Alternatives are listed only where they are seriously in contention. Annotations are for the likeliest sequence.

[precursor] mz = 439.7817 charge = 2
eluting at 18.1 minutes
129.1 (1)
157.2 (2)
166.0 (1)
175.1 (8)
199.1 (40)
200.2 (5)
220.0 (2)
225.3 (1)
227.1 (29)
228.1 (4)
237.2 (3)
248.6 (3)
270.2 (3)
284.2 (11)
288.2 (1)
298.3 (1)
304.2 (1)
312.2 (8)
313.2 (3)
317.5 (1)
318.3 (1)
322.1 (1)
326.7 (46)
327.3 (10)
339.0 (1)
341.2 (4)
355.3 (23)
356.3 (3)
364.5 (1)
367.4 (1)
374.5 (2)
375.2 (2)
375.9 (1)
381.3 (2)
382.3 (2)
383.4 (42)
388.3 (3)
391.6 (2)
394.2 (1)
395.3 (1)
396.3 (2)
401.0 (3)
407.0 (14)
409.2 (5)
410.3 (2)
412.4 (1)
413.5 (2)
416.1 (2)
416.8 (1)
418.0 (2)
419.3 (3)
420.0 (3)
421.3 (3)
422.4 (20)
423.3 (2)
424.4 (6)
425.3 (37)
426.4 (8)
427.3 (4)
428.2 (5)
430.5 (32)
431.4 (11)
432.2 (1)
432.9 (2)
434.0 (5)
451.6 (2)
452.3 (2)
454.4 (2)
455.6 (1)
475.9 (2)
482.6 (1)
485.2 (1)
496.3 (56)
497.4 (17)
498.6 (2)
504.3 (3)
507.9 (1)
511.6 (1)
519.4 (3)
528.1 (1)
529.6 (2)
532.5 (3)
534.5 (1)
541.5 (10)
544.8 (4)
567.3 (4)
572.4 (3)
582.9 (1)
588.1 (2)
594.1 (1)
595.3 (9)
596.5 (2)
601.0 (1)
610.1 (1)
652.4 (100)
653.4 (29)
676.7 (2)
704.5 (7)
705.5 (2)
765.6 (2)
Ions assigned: y1 +R at 175.1, y2 +H at 312.2, y3 +L at 425.3, y4 +A at 496.3, y4^2+ at 248.6, y5 +V at 595.3, y6 +G at 652.4, y6^2+ at 326.7, y7 +L at 765.6, b2 +LL at 227.1, b3 +G at 284.2, b5 +VA at 454.4, b6 +L at 567.3, b7 +H at 704.5, a2 at 199.1, a4 at 355.3, b4 or y7^2+ at 383.4, precursor-H2O^2+ at 430.5, y4 iso1 at 497.4, y5 iso1 at 596.5, y6 iso1 at 653.4, b7 iso1 at 705.5
Candidate: LLGVALHR - 0.99
Modifications: none
Chemical formula: C40H71N13O9
Calculated monoisotopic mass: 877.5498 Da
Precursor error: -1.1 ppm
Explained intensity: 69%
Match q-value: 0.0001
Protein: Uncharacterized protein (Tb11.01.2490, Q383K7)
Location: 293-300
Neutral mass: 877.549 Da
Order taken from the database: none

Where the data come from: Source species: Trypanosoma brucei brucei TREU927. Conditions of this sample: strain: TREU927; material: affinity-purified mitoribosomal small subunit assembly intermediate. Enzyme used for proteolysis: trypsin. Analysis was carried out on LTQ Orbitrap Elite. Fragment m/z values are accurate only to about 0.5.